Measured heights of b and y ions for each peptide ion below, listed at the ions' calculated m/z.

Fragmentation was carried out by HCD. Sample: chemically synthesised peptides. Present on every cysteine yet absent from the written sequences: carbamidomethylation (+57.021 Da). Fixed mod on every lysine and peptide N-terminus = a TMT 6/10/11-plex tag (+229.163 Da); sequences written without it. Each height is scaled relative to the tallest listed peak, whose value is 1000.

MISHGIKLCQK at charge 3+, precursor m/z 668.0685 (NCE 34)
(361.211 880) <b1>
(376.276 1000) <y1>
(474.295 260) <b2>
(504.334 160) <y2>
(561.327 350) <b3>
(567.857 160) <y5(2+)>
(613.378 130) <b7(2+)>
(652.910 210) <y7(2+)>
(664.365 410) <y3>
(698.386 290) <b4>
(721.439 160) <y8(2+)>
(755.407 340) <b5>
(764.955 200) <y9(2+)>
(777.449 310) <y4>
(868.491 190) <b6>
(1304.812 90) <y7>

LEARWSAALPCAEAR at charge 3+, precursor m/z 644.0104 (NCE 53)
(175.119 1000) <y1>
(246.156 830) <y2>
(343.254 460) <b1>
(350.221 140) <b4(2+)>
(352.163 10) <y6(2+)>
(375.199 50) <y3>
(443.261 10) <b5(2+)>
(446.236 100) <y4>
(472.297 570) <b2>
(486.777 100) <b6(2+)>
(522.295 140) <b7(2+)>
(543.334 180) <b3>
(557.814 180) <b8(2+)>
(606.266 90) <y5>
(614.356 40) <b9(2+)>
(699.435 20) <b4>
(703.319 130) <y6>
(816.403 30) <y7>
(887.440 30) <y8>
(1043.583 50) <b7>
(1114.621 20) <b8>

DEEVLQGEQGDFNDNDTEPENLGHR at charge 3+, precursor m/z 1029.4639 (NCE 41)
(175.119 270) <y1>
(312.178 60) <y2>
(345.197 160) <b1>
(369.199 180) <y3>
(411.714 30) <y7(2+)>
(474.240 210) <b2>
(482.283 90) <y4>
(596.326 190) <y5>
(603.282 1000) <b3>
(702.351 850) <b4>
(725.369 50) <y6>
(815.435 410) <b5>
(822.422 500) <y7>
(943.493 180) <b6>
(951.464 60) <y8>
(1000.515 70) <b7>
(1052.512 100) <y9>
(1129.557 60) <b8>
(1167.539 30) <y10>
(1257.616 20) <b9>
(1281.582 40) <y11>
(1396.609 20) <y12>
(1429.664 10) <b11>

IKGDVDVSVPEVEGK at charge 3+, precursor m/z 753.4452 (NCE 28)
(343.254 20) <b1>
(376.276 50) <y1>
(433.297 210) <y2>
(436.784 260) <b4(2+)>
(444.255 650) <y6(2+)>
(486.318 30) <b5(2+)>
(493.790 50) <y7(2+)>
(543.832 470) <b6(2+)>
(562.340 220) <y3>
(593.366 310) <b7(2+)>
(636.882 880) <b8(2+)>
(661.408 200) <y4>
(686.416 810) <b9(2+)>
(734.942 20) <b10(2+)>
(790.451 100) <y5>
(799.464 70) <b11(2+)>
(848.998 40) <b12(2+)>
(872.561 20) <b4>
(887.504 1000) <y6>
(913.519 30) <b13(2+)>
(986.572 30) <y7>
(1073.604 40) <y8>
(1086.656 40) <b6>
(1172.672 40) <y9>
(1185.724 20) <b7>
(1272.756 50) <b8>
(1371.825 90) <b9>
(1386.768 10) <y11>

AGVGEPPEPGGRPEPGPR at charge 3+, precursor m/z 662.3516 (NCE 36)
(175.119 80) <y1>
(301.207 130) <b1>
(358.229 80) <b2>
(426.246 580) <y4>
(457.297 110) <b3>
(510.273 1000) <y10(2+)>
(514.319 120) <b4>
(623.320 30) <y12(2+)>
(643.361 930) <b5>
(652.341 110) <y6>
(667.357 60) <b12(2+)>
(671.847 980) <y13(2+)>
(740.414 50) <b6>
(764.879 60) <y15(2+)>
(780.404 440) <b14(2+)>
(814.413 30) <y16(2+)>
(842.924 130) <y17(2+)>
(857.442 40) <b16(2+)>
(905.968 90) <b17(2+)>
(966.509 270) <b8>
(1019.538 30) <y10>

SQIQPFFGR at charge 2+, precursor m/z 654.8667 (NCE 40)
(175.119 450) <y1>
(232.140 150) <y2>
(312.169 20) <y5(2+)>
(317.202 350) <b1>
(379.209 100) <y3>
(445.261 1000) <b2>
(526.277 50) <y4>
(558.345 630) <b3>
(623.330 330) <y5>
(686.403 730) <b4>
(751.389 70) <y6>
(783.456 30) <b5>
(864.473 70) <y7>
(930.525 50) <b6>
(992.531 40) <y8>
(1077.593 10) <b7>

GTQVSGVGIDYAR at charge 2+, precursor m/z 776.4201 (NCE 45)
(175.119 1000) <y1>
(246.156 150) <y2>
(287.192 270) <b1>
(388.239 300) <b2>
(409.219 810) <y3>
(516.298 660) <b3>
(524.246 40) <y4>
(615.366 190) <b4>
(694.352 30) <y6>
(702.398 180) <b5>
(759.420 320) <b6>
(850.442 30) <y8>
(858.488 50) <b7>
(915.510 80) <b8>
(937.474 20) <y9>

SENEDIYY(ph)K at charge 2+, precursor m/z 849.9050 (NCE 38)
(317.202 210) <b1>
(376.276 370) <y1>
(446.245 270) <b2>
(560.288 140) <b3>
(619.305 230) <y2>
(689.330 200) <b4>
(782.369 330) <y3>
(804.357 1000) <b5>
(895.453 330) <y4>
(917.441 300) <b6>
(1010.480 120) <y5>
(1080.505 220) <b7>
(1139.522 30) <y6>
(1253.565 50) <y7>
(1323.534 60) <b8>